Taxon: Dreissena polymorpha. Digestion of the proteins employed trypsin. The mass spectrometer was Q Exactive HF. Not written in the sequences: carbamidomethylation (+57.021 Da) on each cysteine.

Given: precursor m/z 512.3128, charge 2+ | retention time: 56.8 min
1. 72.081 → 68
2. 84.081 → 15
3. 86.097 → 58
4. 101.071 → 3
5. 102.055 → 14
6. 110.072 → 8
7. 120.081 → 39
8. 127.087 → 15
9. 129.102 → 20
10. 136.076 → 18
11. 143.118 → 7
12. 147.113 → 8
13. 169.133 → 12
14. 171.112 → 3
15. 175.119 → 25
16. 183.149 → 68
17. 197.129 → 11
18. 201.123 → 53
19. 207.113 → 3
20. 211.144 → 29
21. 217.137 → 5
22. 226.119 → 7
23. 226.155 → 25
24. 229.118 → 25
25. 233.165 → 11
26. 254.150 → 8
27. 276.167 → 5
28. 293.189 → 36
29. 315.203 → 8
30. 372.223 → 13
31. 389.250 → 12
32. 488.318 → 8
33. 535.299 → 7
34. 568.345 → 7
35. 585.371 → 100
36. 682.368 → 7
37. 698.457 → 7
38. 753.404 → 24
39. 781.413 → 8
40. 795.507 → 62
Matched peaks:
- y1+, 175.119
- y2+, 276.167
- y3+, 389.250
- y4+, 488.318
- y5+, 585.371
- y5++, 293.189
- y6+, 698.457
- y7+, 795.507
- b2+, 229.118
- y3-NH3+, 372.223
- y5-NH3+, 568.345
- a2+, 201.123
- int PV-CO, 169.133
- int PL-CO, 183.149
- int PV, 197.129
- int PL, 211.144
- immonium V, 72.081
- immonium L/I, 86.097
- immonium E, 102.055
Peptide call: VEPLPVLTR 99%
Mods: none | Calculated monoisotopic mass: 1022.6124 Da | Precursor mass error: -1.4 ppm | Explained intensity: 71% | Bonds covered: 7 of 8 | Residues the ladder does not order: V1-E2